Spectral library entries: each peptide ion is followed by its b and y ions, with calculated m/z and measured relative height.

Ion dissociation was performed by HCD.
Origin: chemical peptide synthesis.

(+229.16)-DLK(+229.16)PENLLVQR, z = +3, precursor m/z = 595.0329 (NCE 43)
```
175.119,100 = y1;
303.178,10 = y2;
345.197,54 = b1;
402.246,14 = y3;
408.273,31 = b3^2;
458.281,19 = b2;
515.330,11 = y4;
521.321,27 = b5^2;
578.342,99 = b6^2;
628.414,6 = y5;
634.884,58 = b7^2;
663.409,8 = y9^2;
691.426,30 = b8^2;
742.457,17 = y6;
804.990,9 = b10^2;
968.552,45 = y8
```

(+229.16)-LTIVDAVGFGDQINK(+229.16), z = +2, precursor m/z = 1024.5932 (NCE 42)
```
343.254,86 = b1;
376.276,42 = y1;
444.302,100 = b2;
490.319,38 = y2;
557.386,38 = b3;
603.403,11 = y3;
656.454,14 = b4;
731.461,14 = y4;
771.481,57 = b5;
842.518,21 = b6;
846.488,2 = y5;
903.510,5 = y6;
941.587,7 = b7;
998.608,5 = b8;
1050.578,2 = y7;
1107.600,7 = y8;
1206.668,2 = y9;
1277.705,3 = y10;
1317.725,2 = b11
```

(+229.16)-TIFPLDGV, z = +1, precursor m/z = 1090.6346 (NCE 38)
```
175.108,1 = y2;
290.135,2 = y3;
331.218,100 = b1;
403.219,2 = y4;
444.302,97 = b2;
500.271,10 = y5;
591.370,55 = b3;
647.340,3 = y6;
688.423,3 = b4;
801.507,3 = b5;
916.534,8 = b6;
973.556,1 = b7
```

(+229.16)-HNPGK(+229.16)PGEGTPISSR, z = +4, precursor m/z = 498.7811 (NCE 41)
```
175.119,28 = y1;
184.118,8 = b1^2;
241.140,22 = b2^2;
262.151,6 = y2;
280.164,23 = y5^2;
289.666,5 = b3^2;
318.177,8 = b4^2;
331.540,8 = b5^3;
349.183,57 = y3;
367.229,64 = b1;
462.267,40 = y4;
481.272,67 = b2;
496.806,79 = b5^2;
559.320,100 = y5;
573.843,5 = b7^2;
635.346,5 = b4;
638.364,8 = b8^2;
666.875,13 = b9^2;
679.385,3 = y11^2;
707.896,4 = y12^2;
717.389,18 = y7;
756.423,4 = y13^2;
846.432,5 = y8;
903.453,13 = y9;
1000.506,12 = y10
```

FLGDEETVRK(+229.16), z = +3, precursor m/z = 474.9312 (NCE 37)
```
261.160,3 = b2;
366.750,5 = y4^2;
376.276,24 = y1;
431.271,7 = y5^2;
495.793,33 = y6^2;
553.306,5 = y7^2;
581.817,100 = y8^2;
638.359,26 = y9^2
```